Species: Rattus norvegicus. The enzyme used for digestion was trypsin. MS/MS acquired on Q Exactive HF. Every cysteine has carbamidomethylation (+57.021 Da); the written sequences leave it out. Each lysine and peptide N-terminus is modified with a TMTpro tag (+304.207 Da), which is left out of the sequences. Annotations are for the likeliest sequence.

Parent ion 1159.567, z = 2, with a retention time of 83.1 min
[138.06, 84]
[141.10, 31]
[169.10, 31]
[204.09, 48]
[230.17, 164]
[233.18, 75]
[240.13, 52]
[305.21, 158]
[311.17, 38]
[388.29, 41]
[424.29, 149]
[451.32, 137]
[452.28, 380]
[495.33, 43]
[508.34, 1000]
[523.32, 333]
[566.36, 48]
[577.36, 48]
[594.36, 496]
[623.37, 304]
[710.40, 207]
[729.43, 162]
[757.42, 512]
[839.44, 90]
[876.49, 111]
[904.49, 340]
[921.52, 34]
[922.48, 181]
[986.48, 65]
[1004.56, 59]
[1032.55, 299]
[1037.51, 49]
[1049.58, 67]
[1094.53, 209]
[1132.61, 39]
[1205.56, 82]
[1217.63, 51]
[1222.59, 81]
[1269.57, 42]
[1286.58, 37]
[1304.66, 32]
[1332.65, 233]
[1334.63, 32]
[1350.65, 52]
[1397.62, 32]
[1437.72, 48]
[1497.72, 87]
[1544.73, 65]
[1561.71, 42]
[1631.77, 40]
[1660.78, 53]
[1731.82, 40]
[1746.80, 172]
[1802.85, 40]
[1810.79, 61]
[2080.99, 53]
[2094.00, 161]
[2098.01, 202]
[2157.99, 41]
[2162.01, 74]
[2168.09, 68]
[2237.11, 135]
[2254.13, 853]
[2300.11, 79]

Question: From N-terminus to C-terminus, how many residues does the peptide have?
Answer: 15 amino acid residues.

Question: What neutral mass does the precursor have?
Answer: Neutral mass = 2 × (m/z − 1.00728) = 2317.119 Da.

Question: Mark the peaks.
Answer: 451.32 [y1], 508.34 [y2], 623.37 [y3], 710.40 [y4], 839.44 [y5], 986.48 [y6], 1286.58 [y9], 1561.71 [y11], 452.28 [b1], 523.32 [b2], 594.36 [b3], 757.42 [b4], 904.49 [b5], 1032.55 [b6], 1217.63 [b8], 1332.65 [b9], 1810.79 [b13], 922.48 [y6-CH4SO], 1037.51 [y7-CH4SO], 1094.53 [y8-CH4SO], 1222.59 [y9-CH4SO], 1269.57 [y9-NH3], 1350.65 [y10-CH4SO], 1397.62 [y10-NH3], 1497.72 [y11-CH4SO], 1660.78 [y12-CH4SO], 1731.82 [y13-CH4SO], 1802.85 [y14-CH4SO], 1544.73 [b11-CH4SO], 1631.77 [b12-CH4SO], 1746.80 [b13-CH4SO], 424.29 [a1], 495.33 [a2], 566.36 [a3], 729.43 [a4], 876.49 [a5], 1004.56 [a6], 1304.66 [a9], 305.21 [whole tag]

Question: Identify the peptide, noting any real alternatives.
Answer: FAAYFQQGDM[+15.9949]ESN[+0.9840]GK, 0.99

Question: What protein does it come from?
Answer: Glucose-6-phosphate isomerase (Gpi, Q6P6V0), residues 348 to 362.

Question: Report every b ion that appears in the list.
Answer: b1, b2, b3, b4, b5, b6, b8, b9 and b13.